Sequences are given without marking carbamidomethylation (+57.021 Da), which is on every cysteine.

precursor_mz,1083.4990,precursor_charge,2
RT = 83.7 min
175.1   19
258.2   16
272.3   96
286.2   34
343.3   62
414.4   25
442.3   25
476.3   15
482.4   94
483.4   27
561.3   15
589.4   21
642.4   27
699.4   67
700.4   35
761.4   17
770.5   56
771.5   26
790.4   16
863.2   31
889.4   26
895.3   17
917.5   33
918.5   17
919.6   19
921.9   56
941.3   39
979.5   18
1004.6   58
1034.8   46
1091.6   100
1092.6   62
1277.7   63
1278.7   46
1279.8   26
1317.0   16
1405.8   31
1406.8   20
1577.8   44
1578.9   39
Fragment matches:
175.1  y1+
272.3  y2+
482.4  y4+
642.4  y5+
699.4  y6+
770.5  y7+
917.5  y8+
1004.6  y9+
1091.6  y10+
1277.7  y11+
1405.8  y12+
1577.8  y14+
863.2  y15++
941.3  y17++
286.2  b2+
343.3  b3+
442.3  b4+
589.4  b5+
761.4  b7+
889.4  b8+
258.2  a2+
414.4  a4+
561.3  a5+
483.4  y4+ isotope
700.4  y6+ isotope
771.5  y7+ isotope
918.5  y8+ isotope
1092.6  y10+ isotope
1278.7  y11+ isotope
1406.8  y12+ isotope
1578.9  y14+ isotope
Best candidate: VWGVM(ox)GDQWSSFAGCPLPR, secure
Mods: oxidation on M5 | Calculated mass: 2164.9823 Da | Precursor error: +0.5 ppm | Explained intensity: 85% | Bond coverage: 15 of 18 | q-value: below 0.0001 | Residues the ladder does not order: V1-W2, G6-D7, P16-L17

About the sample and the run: Sample organism: Arabidopsis thaliana. Proteins were digested with trypsin. Instrument for these spectra: Orbitrap Fusion. MS2 resolution: low (0.5 m/z tolerance).